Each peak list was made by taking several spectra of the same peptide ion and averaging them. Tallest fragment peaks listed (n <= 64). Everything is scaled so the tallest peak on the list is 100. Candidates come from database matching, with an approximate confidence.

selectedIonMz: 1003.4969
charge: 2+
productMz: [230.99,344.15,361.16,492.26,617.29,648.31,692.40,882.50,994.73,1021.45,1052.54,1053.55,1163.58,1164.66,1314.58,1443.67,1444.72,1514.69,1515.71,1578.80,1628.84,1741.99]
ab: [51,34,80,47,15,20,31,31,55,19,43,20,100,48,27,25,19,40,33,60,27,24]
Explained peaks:
ion	m/z
y9	1052.54
y11	1314.58
y12	1443.67
y13	1514.69
b4	492.26
b6	692.40
b3-18	361.16
precursor-18(2+)	994.73
y9 isotope	1053.55
y12 isotope	1444.72
y13 isotope	1515.71
Best candidate: HQLLAEFDALFDSDKEK [probable, 90%]
Elemental formula: C90H136N22O30
Monoisotopic mass: 2004.9793 Da
Explained intensity: 49%
Cleavages seen: 4 of 16
Order not shown by the fragments: H1-L4, F7-D8, A9-K17

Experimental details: Sampled organism(s): Zea mays. Ion dissociation was performed by HCD. The fragment scans are low resolution (about ±0.5 m/z).